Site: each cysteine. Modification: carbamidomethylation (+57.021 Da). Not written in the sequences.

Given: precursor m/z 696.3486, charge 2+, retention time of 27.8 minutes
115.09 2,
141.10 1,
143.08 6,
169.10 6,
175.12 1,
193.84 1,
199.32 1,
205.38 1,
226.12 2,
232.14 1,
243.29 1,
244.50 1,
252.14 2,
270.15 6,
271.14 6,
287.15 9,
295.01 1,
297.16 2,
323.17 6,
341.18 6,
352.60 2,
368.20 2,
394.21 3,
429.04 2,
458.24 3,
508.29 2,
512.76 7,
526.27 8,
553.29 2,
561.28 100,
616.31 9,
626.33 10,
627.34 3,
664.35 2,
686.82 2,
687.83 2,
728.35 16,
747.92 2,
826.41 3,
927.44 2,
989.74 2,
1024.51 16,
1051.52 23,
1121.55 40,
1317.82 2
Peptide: PATAPQEAPAPEGR (prob. 0.99)
Chemical formula: C59H94N18O21
Theoretical neutral mass: 1390.6841 Da
Error: -1.0 ppm
Protein: Zinc finger protein 428 (ZNF428, Q96B54)
Observed mass: 1390.683 Da
Order not shown by the fragments: P1-A2, P5-Q6, E7-A8, P9-A10, P11-E12
Fragment assignments: y1 = 175.12; y2 = 232.14; y4 = 458.24; y6 = 626.33; y8 = 826.41; y10 = 1051.52; y10^2 = 526.27; b2 = 169.10; b3 = 270.15; b4 = 341.18; b3-H2O = 252.14; b4-H2O = 323.17; a2 = 141.10; precursor-NH3^2 = 687.83; internal-APQ = 297.16

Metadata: Taxon: Homo sapiens. The fragments were produced by HCD.